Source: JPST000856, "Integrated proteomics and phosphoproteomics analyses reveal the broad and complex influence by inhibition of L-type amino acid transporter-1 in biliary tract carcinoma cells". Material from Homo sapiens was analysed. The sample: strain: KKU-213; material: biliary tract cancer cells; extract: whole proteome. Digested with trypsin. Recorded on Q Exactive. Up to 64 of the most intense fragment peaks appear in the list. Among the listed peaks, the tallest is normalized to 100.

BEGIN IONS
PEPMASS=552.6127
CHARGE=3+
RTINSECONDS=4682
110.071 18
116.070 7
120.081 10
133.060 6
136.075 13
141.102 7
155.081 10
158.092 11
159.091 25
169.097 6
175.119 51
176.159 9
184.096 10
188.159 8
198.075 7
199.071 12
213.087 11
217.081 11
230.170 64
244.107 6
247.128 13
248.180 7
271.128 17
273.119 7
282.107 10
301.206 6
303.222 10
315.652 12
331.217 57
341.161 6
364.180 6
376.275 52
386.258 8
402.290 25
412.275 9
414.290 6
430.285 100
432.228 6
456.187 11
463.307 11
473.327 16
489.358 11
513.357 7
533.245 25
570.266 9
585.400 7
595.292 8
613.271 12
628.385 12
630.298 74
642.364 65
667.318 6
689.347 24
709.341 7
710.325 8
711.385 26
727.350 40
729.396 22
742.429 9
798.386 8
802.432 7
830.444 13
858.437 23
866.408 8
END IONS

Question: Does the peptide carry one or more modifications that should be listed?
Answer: Yes; a TMT 6/10/11-plex tag on the N-terminus.

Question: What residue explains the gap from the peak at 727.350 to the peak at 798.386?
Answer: Gap 71.036: alanine (A), residue mass 71.037.

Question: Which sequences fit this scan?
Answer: (tmt)-TVPDSEAPPGWDR
Certainty: firm

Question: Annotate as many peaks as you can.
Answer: 175.119: y1 | 533.245: y4 | 630.298: y5 | 315.652: y5²⁺ | 727.350: y6 | 364.180: y6²⁺ | 798.386: y7 | 331.217: b1 | 430.285: b2 | 642.364: b4 | 729.396: b5 | 858.437: b6 | 158.092: y1-NH3 | 273.119: y2-NH3 | 613.271: y5-NH3 | 709.341: y6-H2O | 710.325: y6-NH3 | 412.275: b2-H2O | 711.385: b5-H2O | 303.222: a1 | 402.290: a2 | 830.444: a6 | 141.102: internal AP-CO | 155.081: internal PG | 169.097: internal AP | 199.071: internal SE-H2O | 213.087: internal PD | 217.081: internal SE | 244.107: internal GW | 341.161: internal PGW | 456.187: internal PGWD | 159.091: imm(W) | 230.170: intact tag

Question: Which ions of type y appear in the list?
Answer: y1, y4, y5, y6 and y7.

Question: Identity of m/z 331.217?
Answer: What appears at m/z 331.217 is b1, namely the first residue (T), charge 1+.

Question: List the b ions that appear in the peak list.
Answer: b1, b2, b4, b5 and b6.